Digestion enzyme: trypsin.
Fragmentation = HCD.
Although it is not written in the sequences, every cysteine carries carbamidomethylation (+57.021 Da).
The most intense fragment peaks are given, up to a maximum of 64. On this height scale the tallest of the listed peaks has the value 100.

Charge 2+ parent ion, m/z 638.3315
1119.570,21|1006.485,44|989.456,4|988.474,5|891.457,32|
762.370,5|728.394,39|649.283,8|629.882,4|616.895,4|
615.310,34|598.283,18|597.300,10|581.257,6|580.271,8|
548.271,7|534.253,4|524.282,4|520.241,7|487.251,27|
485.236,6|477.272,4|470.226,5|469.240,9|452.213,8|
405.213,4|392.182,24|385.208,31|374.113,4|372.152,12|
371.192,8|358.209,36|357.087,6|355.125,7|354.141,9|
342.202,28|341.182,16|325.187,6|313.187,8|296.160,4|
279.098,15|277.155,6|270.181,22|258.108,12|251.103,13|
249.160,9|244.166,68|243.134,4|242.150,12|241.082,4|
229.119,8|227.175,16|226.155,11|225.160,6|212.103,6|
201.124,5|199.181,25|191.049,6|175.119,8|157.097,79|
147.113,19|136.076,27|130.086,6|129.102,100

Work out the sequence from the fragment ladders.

Charge 2+ and m/z 638.3315 put the neutral mass of the precursor at 1274.648 Da.

Stepping through the y ions from the C-terminus, beginning from water plus a proton (19.018):
y1 147.113: +128.095 = K
y2 244.166: +97.053 = P
y3 358.209: +114.043 = N
y4 487.251: +129.042 = E
y5 615.310: +128.059 = Q
y6 728.394: +113.084 = L/I
y7 891.457: +163.063 = Y
y8 1006.485: +115.028 = D
y9 1119.570: +113.085 = L/I
Delta (MH+ - last y): 156.09 = a gap that could be R, or G + V

Starting from a proton (1.007), the b series reads from the N-terminus:
b? 157.097: +156.090 = a gap that could be R, or G + V
b? 270.181: +113.084 = L/I
b? 385.208: +115.027 = D
b? 548.271: +163.063 = Y

Combined: [156.090 Da]LDYLQENPK. These steps give only the mass of each gap. Any L could be I.

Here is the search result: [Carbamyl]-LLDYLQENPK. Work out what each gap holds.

156.090 Da is [Carbamyl]-L, whose residues add up to 156.090.
Total: 1274.651 Da calculated, 1274.648 Da from the precursor.

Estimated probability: 0.99
Peak annotations: 129.102 = a1 | 130.086 = y1-17 | 136.076 = immonium Y | 147.113 = y1 | 157.097 = b1 | 201.124 = int(LD-28) | 212.103 = int(NP) | 226.155 = y2-18 | 229.119 = int(LD) | 242.150 = int(LQ) | 244.166 = y2 | 249.160 = int(YL-28) | 251.103 = int(DY-28) | 258.108 = int(QE) | 270.181 = b2 | 277.155 = int(YL) | 279.098 = int(DY) | 341.182 = y3-17 | 354.141 = int(QEN-18) | 358.209 = y3 | 371.192 = int(LQE) | 372.152 = int(QEN) | 385.208 = b3 | 392.182 = int(LDY) | 405.213 = int(YLQ) | 469.240 = y4-18 | 470.226 = y4-17 | 485.236 = int(LQEN) | 487.251 = y4 | 520.241 = int(DYLQ) | 534.253 = int(YLQE) | 548.271 = b4 | 597.300 = y5-18 | 598.283 = y5-17 | 615.310 = y5 | 728.394 = y6 | 891.457 = y7 | 988.474 = y8-18 | 989.456 = y8-17 | 1006.485 = y8 | 1119.570 = y9